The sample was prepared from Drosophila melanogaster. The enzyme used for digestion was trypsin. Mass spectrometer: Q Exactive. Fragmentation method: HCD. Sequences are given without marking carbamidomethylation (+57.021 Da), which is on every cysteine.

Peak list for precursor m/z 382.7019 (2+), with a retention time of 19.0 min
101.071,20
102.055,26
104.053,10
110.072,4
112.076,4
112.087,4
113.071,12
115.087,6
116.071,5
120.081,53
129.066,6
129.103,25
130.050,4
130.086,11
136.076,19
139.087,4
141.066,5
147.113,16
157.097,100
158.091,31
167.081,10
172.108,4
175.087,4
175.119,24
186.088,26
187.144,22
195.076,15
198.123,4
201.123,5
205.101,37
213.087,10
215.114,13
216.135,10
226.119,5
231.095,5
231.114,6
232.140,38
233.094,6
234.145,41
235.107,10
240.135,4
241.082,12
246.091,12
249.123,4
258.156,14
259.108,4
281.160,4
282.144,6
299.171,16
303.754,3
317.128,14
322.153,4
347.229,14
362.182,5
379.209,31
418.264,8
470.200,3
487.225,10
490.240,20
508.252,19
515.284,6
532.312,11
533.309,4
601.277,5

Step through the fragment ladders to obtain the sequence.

Precursor neutral mass is 763.389 Da (m/z 382.7019, charge state 2+).

From a start of water plus a proton (19.018), the y ions read from the C-terminal end:
y1 147.113: +128.095 = K
y2 234.145: +87.032 = S
y3 347.229: +113.084 = L/I
y4 418.264: +71.035 = A
y5 532.312: +114.048 = N
From the last y ion to the whole peptide (MH+): 232.08 = a mass that would fit M + T

The steps fix {232.08}NALSK, where a mass stands for residues that they leave open. I and L are not distinguished.

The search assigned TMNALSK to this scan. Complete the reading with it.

Gap 232.08 -> TM (232.088)
The whole peptide comes to 763.390 Da, against 763.389 measured.

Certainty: high
Interpreted peaks:
- 104.05: M immonium
- 129.10: y1-18
- 130.09: y1-17
- 147.11: y1
- 201.12: y4-17^2
- 205.10: a2
- 216.14: y2-18
- 233.09: b2
- 234.15: y2
- 299.17: int NAL
- 317.13: int MNA
- 347.23: y3
- 418.26: y4
- 515.28: y5-17
- 532.31: y5